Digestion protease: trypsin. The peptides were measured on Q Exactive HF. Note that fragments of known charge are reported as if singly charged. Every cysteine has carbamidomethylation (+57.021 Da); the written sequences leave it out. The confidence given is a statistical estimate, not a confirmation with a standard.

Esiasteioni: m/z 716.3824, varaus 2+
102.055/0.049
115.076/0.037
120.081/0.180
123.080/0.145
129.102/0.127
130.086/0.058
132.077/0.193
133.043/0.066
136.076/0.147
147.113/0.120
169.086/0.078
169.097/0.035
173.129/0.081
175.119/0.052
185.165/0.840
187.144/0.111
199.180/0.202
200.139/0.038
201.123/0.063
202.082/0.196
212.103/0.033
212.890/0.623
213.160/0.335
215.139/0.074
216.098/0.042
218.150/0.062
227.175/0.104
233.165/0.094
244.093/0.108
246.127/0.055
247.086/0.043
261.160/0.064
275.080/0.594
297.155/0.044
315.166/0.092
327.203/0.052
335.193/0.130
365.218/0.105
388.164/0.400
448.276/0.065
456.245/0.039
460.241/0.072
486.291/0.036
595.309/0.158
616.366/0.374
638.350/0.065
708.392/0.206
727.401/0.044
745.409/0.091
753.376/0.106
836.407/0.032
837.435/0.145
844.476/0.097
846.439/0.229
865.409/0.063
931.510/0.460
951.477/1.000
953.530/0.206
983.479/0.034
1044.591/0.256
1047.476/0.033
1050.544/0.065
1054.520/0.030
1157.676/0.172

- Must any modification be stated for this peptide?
  No, nothing to report.

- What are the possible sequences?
  NCLLSVEPAISTK
Certainty: 0.99
Alternative assignments: none in contention

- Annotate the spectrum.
  102.055 = imm. E, 129.102 = y1-H2O, 130.086 = y1-NH3, 133.043 = imm. C(cam), 147.113 = y1, 247.086 = a2, 275.080 = b2, 335.193 = y3, 388.164 = b3, 448.276 = y4, 616.366 = y6, 727.401 = y7-H2O, 745.409 = y7, 844.476 = y8, 931.510 = y9, 1044.591 = y10, 1157.676 = y11

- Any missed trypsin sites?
  None.

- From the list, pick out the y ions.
  y1, y3, y4, y6, y7, y8, y9, y10 and y11.

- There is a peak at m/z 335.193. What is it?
  What appears at m/z 335.193 is y3, namely the last 3 residues (STK), charge 1+.